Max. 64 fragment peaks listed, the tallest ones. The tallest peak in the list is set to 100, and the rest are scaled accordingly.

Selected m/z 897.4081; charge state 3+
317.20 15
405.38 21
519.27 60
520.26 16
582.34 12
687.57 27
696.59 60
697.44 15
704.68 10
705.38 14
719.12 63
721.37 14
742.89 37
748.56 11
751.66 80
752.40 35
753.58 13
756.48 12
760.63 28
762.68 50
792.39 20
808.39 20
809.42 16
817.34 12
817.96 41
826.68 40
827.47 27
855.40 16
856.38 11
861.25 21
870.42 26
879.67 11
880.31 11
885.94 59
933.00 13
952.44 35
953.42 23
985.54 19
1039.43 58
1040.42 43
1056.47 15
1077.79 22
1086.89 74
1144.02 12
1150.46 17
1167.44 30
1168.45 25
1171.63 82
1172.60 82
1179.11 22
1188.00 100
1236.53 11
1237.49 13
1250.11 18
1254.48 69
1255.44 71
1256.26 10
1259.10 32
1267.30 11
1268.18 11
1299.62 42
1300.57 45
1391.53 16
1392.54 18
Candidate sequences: {"[TMT6plex]-SPPASSAASADQHSQSGSSSDNTER": "high"}
Mods: a TMT 6/10/11-plex tag on the N-terminus
Precursor error: +0.4 ppm
Bonds covered: 14 of 24
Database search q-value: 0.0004
Protein: YY1-associated factor 2 (YAF2, Q8IY57)
Position in protein: 136-160
Protein's organism: Homo sapiens
Order not fixed by the main ion series: P2-A4, A7-S9, G17-S18, S20-D21, N22-R25
Ion assignments: {"519.27": "y4", "721.37": "y6", "808.39": "y7", "952.44": "y9", "1039.43": "y10", "1167.44": "y11", "1254.48": "y12", "1391.53": "y13", "696.59": "y13^2", "760.63": "y14^2", "817.96": "y15^2", "1188.00": "y24^2", "317.20": "b1", "582.34": "b4", "756.48": "b6", "985.54": "b9", "1056.47": "b10", "1171.63": "b11", "1299.62": "b12", "719.12": "b13^2", "762.68": "b14^2", "826.68": "b15^2", "1086.89": "b21^2", "1150.46": "y11-17", "1236.53": "y12-18", "1237.49": "y12-17", "520.26": "y4 13C", "953.42": "y9 13C", "1040.42": "y10 13C", "1168.45": "y11 13C"}

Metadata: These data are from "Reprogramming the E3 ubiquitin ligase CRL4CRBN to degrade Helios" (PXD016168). Sample origin: Homo sapiens. The sample: run type: fraction series; strain: Jurkat; material: cells; health: T-cell acute lymphoblastic leukemia cell line; time: 4 hours; tmt channels: vehicle (DMSO) x3, ALV1 1 µM, ALV2 1 µM; fraction: 2. The protease here was trypsin. Note that the data were acquired on Orbitrap Fusion Lumos with CID fragmentation. MS2 resolution: low (0.5 m/z tolerance).